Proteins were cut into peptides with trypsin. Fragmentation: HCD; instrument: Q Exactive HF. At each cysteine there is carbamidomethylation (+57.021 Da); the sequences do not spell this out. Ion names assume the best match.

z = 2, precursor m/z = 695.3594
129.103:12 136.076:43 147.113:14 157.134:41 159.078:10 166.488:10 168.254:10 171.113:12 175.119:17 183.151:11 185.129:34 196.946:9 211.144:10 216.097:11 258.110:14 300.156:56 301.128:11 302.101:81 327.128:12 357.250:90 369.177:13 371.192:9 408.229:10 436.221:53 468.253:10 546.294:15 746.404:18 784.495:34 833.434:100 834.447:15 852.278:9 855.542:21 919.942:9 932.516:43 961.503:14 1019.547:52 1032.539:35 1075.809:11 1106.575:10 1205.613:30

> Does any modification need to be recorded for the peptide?
Nope.

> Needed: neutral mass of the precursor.
1388.704 Da, i.e. (m/z − 1.00728) × 2.

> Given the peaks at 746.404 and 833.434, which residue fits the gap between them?
Peak-to-peak difference 87.030; matches serine (S), residue mass 87.032.

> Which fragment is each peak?
157.134: a2
159.078: AS internal
175.119: y1
185.129: b2
258.110: ADA internal
300.156: b3
371.192: b4
546.294: y4
746.404: y6
833.434: y7
932.516: y8
1019.547: y9
1205.613: y11

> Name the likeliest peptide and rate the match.
LADASVSTVEIER
Match confidence: highly likely, 90%

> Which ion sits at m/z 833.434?
At m/z 833.434: y7, corresponding to the last 7 residues (STVEIER), charge 1+.